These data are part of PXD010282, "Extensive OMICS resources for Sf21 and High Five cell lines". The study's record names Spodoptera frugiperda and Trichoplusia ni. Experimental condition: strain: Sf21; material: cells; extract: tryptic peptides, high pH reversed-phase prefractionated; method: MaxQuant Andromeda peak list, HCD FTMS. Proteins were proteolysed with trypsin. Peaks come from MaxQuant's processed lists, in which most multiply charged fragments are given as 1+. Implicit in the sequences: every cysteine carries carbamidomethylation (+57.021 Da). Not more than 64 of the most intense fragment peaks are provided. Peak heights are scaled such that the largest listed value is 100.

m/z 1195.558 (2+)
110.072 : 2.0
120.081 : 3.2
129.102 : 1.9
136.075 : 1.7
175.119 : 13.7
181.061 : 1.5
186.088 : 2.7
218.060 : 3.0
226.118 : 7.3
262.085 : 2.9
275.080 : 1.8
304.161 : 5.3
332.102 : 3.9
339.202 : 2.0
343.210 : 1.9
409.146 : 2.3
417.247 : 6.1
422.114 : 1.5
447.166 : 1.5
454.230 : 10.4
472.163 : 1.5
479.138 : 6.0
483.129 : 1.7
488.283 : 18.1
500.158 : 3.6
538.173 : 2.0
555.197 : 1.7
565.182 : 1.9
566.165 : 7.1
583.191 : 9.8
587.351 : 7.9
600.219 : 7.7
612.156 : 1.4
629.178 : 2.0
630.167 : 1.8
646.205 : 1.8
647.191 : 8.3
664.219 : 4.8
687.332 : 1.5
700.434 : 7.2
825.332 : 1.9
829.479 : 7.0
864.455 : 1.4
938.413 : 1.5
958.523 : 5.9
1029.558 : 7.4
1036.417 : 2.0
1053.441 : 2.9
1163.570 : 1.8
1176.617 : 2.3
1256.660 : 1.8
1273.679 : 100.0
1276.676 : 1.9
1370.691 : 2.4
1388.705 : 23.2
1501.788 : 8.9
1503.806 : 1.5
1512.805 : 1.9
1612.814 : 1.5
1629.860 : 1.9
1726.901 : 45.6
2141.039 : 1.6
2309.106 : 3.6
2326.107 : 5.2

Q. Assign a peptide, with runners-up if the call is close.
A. GQGCNM(+15.99)PQLDPFAEELVALER, probability 99%

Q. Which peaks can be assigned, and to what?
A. 1273.679 -> y11, 1726.901 -> y15, 1388.705 -> y12, 488.283 -> y4, 175.119 -> y1, 454.230 -> int(PQLD), 1501.788 -> y13, 647.191 -> b6-17, 587.351 -> y5, 600.219 -> b6-64, 1029.558 -> y9, 226.118 -> int(PQ), 700.434 -> y6, 829.479 -> y7, 417.247 -> y3, 479.138 -> int(GCNM(+15.99)), 958.523 -> y8, 304.161 -> y2, 664.219 -> b6, 332.102 -> int(GCN), 500.158 -> b5-17, 120.081 -> F immonium, 218.060 -> int(GC), 262.085 -> int(NM(+15.99)), 1053.441 -> b10-64, 186.088 -> b2, 1370.691 -> y12-18, 1176.617 -> y10, 339.202 -> int(PQL), 1629.860 -> y14, 825.332 -> b8-64, 275.080 -> int(CN), 646.205 -> b6-18, 1256.660 -> y11-17, 2141.039 -> y19-64, 1612.814 -> y14-17, 938.413 -> b9-64, 422.114 -> int(CNM(+15.99)), 687.332 -> int(PFAEEL)

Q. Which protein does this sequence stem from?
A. Uncharacterized protein LOC118276547 isoform X1 (LOC118276547, A0A9R0F0J2, Spodoptera frugiperda), residues 83 to 103 (other genes whose proteins hold it: 1).

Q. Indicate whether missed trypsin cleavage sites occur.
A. Missed cleavages: none.

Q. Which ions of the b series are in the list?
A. b2 and b6.

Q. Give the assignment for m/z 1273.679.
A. m/z 1273.679 is identified as y11, representing the last 11 residues (PFAEELVALER), charge 1+.